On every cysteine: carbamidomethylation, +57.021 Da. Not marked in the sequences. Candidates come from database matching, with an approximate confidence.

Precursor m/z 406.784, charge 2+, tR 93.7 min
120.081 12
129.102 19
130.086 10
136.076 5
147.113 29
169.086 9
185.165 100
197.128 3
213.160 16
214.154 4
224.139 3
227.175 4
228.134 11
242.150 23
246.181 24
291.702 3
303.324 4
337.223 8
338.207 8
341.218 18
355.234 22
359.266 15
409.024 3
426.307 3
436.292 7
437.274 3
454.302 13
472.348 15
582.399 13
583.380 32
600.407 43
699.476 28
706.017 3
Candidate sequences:
* ILNILVK (confident, 99%)
Share of listed intensity explained: 36%
Protein match: Diguanylate cyclase/phosphodiesterase (NAMH_1437, B9L641)
Residues: 404-410
Stretches of unproven order: none
Fragment annotation:
mz,ion
129.10,y1-18
130.09,y1-17
147.11,y1
227.18,b2
246.18,y2
341.22,b3
359.27,y3
426.31,a4
436.29,b4-18
437.27,b4-17
454.30,b4
472.35,y4
699.48,y6

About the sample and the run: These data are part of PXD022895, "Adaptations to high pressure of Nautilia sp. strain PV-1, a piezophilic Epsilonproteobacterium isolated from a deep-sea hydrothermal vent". The specimen is from Nautilia sp. PV-1. The study examines how hydrostatic pressure affects protein expression in a piezophilic, thermophilic, chemolithoautotrophic deep-sea vent bacterium. Cells were grown in a high-pressure continuous culture at high pressure (20 MPa) and low pressure, and in low-pressure batch culture, and compared by label-free spectral-counting proteomics with two biological and two technical replicates. The sample: strain: PV-1; material: cells; genome: NZ_CP026530. enzyme=trypsin. Measurements were performed with Q Exactive HF as the instrument.